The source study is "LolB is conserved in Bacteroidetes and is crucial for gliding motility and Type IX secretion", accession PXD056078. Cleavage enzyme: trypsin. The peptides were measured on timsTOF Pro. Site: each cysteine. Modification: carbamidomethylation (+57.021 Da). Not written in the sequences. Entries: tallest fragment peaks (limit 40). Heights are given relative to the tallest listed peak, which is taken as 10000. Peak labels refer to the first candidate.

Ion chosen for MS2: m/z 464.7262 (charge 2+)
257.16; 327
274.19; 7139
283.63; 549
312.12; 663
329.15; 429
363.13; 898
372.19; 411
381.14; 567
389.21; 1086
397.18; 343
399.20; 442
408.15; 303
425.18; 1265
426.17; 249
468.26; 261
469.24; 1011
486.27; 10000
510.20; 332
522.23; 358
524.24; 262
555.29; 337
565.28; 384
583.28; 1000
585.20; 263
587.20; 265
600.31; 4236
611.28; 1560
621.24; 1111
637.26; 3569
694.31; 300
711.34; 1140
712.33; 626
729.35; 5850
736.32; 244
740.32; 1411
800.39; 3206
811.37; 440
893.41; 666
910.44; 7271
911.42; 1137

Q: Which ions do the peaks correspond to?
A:
y2-NH3: 257.16
y2: 274.19
b3: 329.15
y3: 389.21
b4-H2O: 425.18
y4-H2O: 468.26
y4-NH3: 469.24
y4: 486.27
b5-H2O: 522.23
y5-NH3: 583.28
y5: 600.31
b6-H2O: 637.26
y6-H2O: 711.34
y6-NH3: 712.33
y6: 729.35
b7-H2O: 736.32
y7: 800.39

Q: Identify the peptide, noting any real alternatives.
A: QAENPDVR
Certainty: 99%

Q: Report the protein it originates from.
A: Quinol:cytochrome c oxidoreductase membrane protein (SAMN05444388_101278, A0A1M5G713), residues 130 to 137 (other genes whose proteins hold it: 1).

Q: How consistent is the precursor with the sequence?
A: Compared with the calculated m/z (464.7278), the error amounts to -3.4 ppm.

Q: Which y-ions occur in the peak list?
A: y2, y3, y4, y5, y6 and y7.